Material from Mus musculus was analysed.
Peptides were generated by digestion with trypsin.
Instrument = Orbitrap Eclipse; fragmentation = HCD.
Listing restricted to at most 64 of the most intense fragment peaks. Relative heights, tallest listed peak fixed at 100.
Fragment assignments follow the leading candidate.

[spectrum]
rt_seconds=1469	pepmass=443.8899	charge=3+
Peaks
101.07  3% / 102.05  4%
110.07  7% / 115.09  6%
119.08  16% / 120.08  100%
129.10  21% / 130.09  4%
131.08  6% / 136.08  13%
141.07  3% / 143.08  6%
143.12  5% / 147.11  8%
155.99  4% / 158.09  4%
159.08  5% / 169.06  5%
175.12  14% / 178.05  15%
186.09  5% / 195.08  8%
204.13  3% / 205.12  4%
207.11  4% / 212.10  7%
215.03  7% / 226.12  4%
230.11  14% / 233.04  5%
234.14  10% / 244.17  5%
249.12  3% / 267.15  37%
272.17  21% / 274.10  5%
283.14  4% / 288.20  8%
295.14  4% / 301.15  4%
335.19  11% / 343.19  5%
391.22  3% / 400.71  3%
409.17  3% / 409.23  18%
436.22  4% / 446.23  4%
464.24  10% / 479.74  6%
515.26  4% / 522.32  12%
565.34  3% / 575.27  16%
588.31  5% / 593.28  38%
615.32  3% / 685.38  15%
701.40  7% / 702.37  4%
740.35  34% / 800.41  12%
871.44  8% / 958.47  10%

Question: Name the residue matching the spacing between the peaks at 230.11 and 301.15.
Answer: The gap equals 71.04 and corresponds to alanine (A), which has a residue mass of 71.04.

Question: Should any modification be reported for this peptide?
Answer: Negative.

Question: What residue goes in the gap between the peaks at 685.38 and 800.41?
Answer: The two peaks differ by 115.03; this matches aspartate (D), residue mass 115.03.

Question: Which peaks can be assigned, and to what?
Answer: y1 +R = 175.12, y2 +P = 272.17, y3 +H = 409.23, y3^2 = 205.12, y4 +L = 522.32, y5 +Y = 685.38, y5^2 = 343.19, y6 +D = 800.41, y6^2 = 400.71, y7 +A = 871.44, y7^2 = 436.22, y8 +S = 958.47, y8^2 = 479.74, y9^2 +A = 515.26, b2 +TQ = 230.11, b3 +A = 301.15, y1-NH3 = 158.09, y3-H2O = 391.22, b2-H2O = 212.10, b3-H2O = 283.14, internal SAD = 274.10, imm. Q = 101.07, imm. H = 110.07, imm. Y = 136.08

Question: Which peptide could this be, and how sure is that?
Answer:
  TQAASADYLHPR	99%
Probable co-eluting peptide: FFEETSK (2+), giving y1 = 147.11, y2 = 234.14, b2 = 295.14, y3 = 335.19, y4 = 464.24, y5 = 593.28, y6 = 740.35